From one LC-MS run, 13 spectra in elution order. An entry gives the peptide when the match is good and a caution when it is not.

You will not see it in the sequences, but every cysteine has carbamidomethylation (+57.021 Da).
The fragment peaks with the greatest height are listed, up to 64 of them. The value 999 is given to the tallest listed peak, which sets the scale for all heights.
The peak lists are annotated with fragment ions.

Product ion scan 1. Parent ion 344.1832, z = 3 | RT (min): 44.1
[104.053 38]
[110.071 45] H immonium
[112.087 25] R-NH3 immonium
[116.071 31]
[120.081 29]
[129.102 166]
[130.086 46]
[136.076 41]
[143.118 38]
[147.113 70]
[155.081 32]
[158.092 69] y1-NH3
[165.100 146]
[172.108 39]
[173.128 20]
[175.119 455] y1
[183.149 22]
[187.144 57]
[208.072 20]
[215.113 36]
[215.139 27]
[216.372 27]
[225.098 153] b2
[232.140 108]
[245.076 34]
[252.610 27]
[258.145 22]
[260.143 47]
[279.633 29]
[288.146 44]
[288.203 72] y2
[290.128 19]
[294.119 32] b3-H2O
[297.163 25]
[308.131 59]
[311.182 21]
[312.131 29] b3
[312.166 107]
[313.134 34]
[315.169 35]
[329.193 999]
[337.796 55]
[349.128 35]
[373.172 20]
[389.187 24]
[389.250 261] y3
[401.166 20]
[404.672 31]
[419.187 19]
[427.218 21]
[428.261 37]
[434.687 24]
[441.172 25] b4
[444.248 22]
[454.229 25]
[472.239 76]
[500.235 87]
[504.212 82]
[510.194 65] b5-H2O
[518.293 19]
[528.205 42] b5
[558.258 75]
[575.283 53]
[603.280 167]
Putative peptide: SHSESITIR picked at isotope +1 (prob. 98%)
Monoisotopic mass: 1028.5251 Da
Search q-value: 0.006
Another precursor seems to contribute: MKEDVVPGR [z=3] - y2 = 232.140, b2 = 260.143, y3 = 329.193, b3 = 389.187, y4 = 428.261, b4 = 504.212, b5 = 603.280

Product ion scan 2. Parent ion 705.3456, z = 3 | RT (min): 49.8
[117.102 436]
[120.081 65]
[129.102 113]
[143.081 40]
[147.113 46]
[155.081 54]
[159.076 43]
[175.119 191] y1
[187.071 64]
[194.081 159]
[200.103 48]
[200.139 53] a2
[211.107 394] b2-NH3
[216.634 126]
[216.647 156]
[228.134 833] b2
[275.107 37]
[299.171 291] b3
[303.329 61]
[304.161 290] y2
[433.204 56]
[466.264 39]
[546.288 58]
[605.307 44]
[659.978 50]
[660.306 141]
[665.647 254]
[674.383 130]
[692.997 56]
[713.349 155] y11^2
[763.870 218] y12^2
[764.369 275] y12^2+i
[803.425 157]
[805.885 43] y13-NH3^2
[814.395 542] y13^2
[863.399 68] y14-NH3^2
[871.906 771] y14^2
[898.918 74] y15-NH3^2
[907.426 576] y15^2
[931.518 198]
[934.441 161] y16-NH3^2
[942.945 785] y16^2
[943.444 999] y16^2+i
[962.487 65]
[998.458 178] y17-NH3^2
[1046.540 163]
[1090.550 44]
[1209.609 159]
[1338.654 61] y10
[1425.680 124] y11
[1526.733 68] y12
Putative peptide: VQAAN(deam)TTSDYDREKLDER picked at isotope +2 (prob. 90%)
Monoisotopic mass: 2110.9767 Da

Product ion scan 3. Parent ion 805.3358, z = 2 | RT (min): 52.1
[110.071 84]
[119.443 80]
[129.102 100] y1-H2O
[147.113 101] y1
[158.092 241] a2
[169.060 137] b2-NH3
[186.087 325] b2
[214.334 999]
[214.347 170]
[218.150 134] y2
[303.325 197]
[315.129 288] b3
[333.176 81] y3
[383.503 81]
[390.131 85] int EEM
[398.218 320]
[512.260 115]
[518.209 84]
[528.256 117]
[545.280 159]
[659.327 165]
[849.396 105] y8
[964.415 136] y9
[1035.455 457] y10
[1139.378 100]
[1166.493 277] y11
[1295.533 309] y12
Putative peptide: NAEEMADNSSDLN(deam)AK (prob. 95%)
Monoisotopic mass: 1608.6573 Da
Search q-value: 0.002

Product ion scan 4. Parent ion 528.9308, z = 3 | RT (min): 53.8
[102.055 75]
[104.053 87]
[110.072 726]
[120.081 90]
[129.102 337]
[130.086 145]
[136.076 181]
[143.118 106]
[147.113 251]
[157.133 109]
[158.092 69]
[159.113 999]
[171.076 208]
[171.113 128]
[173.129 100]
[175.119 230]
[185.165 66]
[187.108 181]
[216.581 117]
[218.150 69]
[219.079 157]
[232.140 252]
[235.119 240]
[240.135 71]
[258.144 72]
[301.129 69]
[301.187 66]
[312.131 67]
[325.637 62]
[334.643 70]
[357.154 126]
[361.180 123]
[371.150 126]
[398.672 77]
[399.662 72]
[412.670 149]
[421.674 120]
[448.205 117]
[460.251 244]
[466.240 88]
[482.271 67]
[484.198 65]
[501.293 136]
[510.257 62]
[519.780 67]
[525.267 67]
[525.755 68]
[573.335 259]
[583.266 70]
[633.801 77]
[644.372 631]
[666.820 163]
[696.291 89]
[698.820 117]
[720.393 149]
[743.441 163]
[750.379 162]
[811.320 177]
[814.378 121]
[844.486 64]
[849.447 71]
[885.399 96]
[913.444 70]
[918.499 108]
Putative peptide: no confident match

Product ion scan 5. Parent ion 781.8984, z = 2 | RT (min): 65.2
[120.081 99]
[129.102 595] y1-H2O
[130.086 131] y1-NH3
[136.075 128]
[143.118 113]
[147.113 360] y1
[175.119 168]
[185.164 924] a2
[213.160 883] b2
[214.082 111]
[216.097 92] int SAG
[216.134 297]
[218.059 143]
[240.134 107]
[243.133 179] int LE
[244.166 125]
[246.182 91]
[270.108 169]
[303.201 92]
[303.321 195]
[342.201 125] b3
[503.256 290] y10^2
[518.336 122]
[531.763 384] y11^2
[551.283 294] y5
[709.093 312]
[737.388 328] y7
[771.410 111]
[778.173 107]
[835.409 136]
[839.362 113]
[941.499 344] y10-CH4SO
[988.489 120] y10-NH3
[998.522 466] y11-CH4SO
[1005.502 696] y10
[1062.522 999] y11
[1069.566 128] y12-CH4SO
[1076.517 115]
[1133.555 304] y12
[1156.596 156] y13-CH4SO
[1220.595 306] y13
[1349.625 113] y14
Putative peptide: VLESAGPGNSVGM(ox)SIK picked at isotope +1 (prob. 99%)
Monoisotopic mass: 1560.7818 Da
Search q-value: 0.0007

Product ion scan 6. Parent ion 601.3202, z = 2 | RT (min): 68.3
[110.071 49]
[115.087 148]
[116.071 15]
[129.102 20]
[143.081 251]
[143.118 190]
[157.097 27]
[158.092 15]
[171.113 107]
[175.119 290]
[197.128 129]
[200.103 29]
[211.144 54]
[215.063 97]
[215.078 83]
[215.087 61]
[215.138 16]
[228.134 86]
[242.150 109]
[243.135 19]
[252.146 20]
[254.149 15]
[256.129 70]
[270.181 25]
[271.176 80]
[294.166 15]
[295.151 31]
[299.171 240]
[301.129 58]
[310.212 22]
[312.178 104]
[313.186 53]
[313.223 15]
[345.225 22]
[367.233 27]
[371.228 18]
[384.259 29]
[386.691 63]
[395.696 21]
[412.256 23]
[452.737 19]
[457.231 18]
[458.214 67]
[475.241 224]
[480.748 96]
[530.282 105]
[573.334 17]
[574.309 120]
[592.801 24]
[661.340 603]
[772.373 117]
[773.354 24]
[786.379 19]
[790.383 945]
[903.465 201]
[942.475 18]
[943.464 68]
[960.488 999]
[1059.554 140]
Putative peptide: unknown

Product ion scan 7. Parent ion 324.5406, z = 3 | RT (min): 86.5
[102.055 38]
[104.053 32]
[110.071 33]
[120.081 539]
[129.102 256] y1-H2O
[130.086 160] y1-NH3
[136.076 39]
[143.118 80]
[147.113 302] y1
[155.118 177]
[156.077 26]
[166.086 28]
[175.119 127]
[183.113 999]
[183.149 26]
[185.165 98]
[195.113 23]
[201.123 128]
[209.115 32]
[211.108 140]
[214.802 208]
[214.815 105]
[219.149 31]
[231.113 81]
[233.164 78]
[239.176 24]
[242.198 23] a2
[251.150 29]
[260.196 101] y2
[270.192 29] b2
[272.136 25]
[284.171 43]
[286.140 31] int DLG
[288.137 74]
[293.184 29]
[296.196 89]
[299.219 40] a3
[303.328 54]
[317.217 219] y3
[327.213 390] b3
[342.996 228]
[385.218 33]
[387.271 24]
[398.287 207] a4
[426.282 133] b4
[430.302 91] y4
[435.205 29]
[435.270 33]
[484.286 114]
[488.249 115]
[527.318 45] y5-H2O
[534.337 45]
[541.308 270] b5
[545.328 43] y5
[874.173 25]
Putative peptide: RLGVDLGLK picked at isotope +1 (prob. 99%)
Monoisotopic mass: 969.5971 Da
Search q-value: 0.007

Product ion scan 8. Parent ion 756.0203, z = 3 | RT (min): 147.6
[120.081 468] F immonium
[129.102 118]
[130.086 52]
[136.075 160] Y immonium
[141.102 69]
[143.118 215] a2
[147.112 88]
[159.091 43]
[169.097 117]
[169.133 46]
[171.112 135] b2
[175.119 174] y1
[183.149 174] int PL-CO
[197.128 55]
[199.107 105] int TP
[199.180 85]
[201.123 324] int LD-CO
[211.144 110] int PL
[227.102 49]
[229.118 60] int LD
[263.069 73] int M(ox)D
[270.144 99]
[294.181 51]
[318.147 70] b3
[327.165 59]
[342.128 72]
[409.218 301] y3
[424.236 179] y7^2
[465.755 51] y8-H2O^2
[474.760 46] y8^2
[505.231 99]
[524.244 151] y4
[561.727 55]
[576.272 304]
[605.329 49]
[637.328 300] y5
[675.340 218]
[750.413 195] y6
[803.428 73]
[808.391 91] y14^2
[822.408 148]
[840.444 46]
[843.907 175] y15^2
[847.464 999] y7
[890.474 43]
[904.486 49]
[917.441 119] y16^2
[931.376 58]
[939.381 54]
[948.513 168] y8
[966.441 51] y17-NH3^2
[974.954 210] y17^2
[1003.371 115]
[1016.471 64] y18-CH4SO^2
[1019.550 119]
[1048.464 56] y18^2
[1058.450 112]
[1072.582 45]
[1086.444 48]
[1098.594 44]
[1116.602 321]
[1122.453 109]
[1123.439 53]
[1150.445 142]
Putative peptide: GLM(ox)DFAAENFPSTPLLDYAR and a sodium ion in place of a proton (+21.982 Da), position not fixed by the fragments (prob. 90%)

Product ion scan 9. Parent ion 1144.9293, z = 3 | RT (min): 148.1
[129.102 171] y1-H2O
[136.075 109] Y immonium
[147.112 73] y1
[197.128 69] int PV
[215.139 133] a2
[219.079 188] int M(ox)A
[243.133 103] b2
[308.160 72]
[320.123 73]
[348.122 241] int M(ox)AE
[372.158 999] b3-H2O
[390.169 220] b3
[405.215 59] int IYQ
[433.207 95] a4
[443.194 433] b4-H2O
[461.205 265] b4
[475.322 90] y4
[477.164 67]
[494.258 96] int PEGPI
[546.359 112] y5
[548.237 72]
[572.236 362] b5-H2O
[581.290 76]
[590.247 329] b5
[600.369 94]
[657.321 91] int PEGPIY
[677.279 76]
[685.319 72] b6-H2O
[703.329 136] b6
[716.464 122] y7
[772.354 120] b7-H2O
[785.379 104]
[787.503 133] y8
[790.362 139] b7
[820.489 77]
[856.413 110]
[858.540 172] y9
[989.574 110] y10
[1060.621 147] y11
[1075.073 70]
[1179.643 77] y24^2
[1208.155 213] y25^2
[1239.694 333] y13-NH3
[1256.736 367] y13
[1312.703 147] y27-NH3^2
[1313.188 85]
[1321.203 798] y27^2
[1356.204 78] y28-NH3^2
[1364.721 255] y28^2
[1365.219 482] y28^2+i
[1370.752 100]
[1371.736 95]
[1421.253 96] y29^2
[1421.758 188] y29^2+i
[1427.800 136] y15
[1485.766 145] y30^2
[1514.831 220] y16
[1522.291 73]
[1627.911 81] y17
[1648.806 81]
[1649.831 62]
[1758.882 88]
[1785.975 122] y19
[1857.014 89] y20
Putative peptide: EIM(ox)AELSPEGPIYQAGTLSGNPVAMAAGLASLKK picked at isotope +2 (prob. 99%)
Monoisotopic mass: 3429.7524 Da
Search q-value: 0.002

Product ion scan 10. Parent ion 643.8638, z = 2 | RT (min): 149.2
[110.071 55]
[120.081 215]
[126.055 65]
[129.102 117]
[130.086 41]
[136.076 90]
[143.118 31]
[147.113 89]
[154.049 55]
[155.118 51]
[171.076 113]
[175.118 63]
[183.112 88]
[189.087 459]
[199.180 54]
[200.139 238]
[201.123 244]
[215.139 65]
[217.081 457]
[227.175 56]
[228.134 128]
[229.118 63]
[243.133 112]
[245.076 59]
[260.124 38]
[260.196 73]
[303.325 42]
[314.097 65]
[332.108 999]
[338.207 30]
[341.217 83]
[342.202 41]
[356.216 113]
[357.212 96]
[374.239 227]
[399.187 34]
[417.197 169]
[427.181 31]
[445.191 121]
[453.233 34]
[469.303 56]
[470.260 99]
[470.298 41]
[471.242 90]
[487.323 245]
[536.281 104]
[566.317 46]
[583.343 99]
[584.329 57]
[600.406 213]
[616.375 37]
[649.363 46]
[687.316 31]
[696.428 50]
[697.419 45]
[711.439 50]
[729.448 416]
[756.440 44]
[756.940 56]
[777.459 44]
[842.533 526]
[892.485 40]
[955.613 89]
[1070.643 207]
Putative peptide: not identified

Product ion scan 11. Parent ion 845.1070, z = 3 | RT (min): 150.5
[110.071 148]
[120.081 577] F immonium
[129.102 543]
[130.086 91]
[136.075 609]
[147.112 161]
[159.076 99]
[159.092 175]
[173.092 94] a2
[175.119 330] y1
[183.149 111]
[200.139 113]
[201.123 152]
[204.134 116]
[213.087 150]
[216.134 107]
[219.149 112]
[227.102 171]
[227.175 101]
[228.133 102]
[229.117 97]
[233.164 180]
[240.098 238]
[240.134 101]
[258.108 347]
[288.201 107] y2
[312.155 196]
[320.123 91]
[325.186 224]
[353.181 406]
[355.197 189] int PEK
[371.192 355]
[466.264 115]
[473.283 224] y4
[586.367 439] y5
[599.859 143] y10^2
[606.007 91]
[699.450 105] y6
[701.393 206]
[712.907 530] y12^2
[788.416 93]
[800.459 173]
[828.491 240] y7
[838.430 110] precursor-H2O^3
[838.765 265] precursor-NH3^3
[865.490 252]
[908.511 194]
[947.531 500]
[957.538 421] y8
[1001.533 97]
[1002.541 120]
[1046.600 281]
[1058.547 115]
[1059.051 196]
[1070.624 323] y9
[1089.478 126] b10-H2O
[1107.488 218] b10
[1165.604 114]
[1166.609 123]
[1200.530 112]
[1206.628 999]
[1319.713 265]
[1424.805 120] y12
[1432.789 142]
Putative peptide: EASKDSFNLDPEKLEEILGQIR picked at isotope +2 (prob. 99%)
Monoisotopic mass: 2530.2915 Da
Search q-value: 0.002

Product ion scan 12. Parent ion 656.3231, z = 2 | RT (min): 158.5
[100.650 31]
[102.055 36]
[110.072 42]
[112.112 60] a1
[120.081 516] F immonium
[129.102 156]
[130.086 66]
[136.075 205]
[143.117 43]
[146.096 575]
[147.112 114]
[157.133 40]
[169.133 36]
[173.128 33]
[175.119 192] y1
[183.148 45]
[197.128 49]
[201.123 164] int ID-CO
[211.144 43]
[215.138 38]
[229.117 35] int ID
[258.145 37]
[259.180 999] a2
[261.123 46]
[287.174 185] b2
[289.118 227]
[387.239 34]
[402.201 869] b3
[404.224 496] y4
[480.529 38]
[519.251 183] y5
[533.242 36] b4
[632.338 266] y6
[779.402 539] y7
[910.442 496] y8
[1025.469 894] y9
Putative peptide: (+26)-LFDMFIDAGTR (prob. 85%) or something unlisted (prob. 15%)
Monoisotopic mass: 1310.6329 Da
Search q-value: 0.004

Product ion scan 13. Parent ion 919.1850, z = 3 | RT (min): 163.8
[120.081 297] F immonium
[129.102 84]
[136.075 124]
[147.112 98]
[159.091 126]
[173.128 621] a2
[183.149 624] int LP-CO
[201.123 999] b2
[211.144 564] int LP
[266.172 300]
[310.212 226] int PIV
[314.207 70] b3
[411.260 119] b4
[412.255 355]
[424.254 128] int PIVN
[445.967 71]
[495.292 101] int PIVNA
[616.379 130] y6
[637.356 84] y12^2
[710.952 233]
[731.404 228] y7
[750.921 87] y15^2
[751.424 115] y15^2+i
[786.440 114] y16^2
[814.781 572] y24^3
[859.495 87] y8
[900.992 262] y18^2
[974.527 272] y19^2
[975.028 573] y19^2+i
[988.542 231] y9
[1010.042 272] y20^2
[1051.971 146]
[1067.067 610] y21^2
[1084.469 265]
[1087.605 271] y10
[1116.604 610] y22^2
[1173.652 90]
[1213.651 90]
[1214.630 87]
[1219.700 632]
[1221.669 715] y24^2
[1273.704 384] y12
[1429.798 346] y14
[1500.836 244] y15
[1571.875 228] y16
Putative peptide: SLLPIVNAFTQAAGVSVVEKDISLAGR (prob. 99%)
Monoisotopic mass: 2754.5280 Da
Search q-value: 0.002

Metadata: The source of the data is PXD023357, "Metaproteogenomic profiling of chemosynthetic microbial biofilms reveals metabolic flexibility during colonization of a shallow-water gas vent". Conditions of this sample: organism: microbial mat metagenome (Epsilon- and Gammaproteobacteria); material: filamentous microbial biofilm; setting: shallow-water marine gas vent, about 3 m depth; extract: total protein, Laemmli buffer and urea, in-gel trypsin digest; method: label-free nanoLC-MS/MS, C18, Q Exactive HF, data-dependent acquisition. The digest was prepared with trypsin.